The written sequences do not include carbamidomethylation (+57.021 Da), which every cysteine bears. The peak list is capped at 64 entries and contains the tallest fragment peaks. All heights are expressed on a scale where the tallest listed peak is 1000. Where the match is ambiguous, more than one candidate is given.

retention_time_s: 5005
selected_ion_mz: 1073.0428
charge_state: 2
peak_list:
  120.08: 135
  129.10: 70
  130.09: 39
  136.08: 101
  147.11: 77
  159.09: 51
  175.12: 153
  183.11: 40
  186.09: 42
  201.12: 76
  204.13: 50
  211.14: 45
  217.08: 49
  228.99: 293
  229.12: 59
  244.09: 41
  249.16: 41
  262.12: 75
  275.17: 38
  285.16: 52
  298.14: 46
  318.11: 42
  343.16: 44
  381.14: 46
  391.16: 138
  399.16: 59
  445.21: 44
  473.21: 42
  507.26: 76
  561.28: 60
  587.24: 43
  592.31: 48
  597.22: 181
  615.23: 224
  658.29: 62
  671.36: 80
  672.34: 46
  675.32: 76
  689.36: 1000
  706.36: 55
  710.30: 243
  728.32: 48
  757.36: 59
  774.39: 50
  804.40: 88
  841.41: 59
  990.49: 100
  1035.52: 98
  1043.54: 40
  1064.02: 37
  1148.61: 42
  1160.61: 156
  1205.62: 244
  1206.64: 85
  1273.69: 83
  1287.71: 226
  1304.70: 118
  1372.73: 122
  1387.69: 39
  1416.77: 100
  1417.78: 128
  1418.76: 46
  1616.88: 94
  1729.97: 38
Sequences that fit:
1) (pyro)-QESADTILVGITDIAQTMAGK, 0.99
Mods: cyclisation to pyroglutamate on the N-terminus; Molecular formula: C91H153N23O34S; Share of listed intensity explained: 31%; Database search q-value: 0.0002; Observed mass: 2144.071 Da; Residues whose order the peaks leave open: Q1-A4, D5-T6, T12-I14, A15-Q16, T17-M18
Annotated peaks:
  1205.62 y12
  710.30 b7-H2O
  615.23 b6
  597.22 b6-H2O
  1417.78 y14
  1304.70 y13
  1035.52 y10
  147.11 y1
  507.26 y5
  129.10 y1-H2O
  399.16 b4
  841.41 b8
  706.36 y7
  204.13 y2
  728.32 b7
  381.14 b4-H2O
  1148.61 y11
  130.09 y1-NH3
  275.17 y3
  1064.02 p-H2O(2+)
Probably co-isolated: FNEVNAVVLGISVDPPFSNK (2+, m/z 1073.56): b2 262.12, b3 391.16, y5 592.31, b6 675.32, y7 804.40, y9 990.49, y11 1160.61, y12 1273.69

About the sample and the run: Protease for the digest: trypsin. Instrument: Orbitrap Exploris 480 (fragmentation by HCD).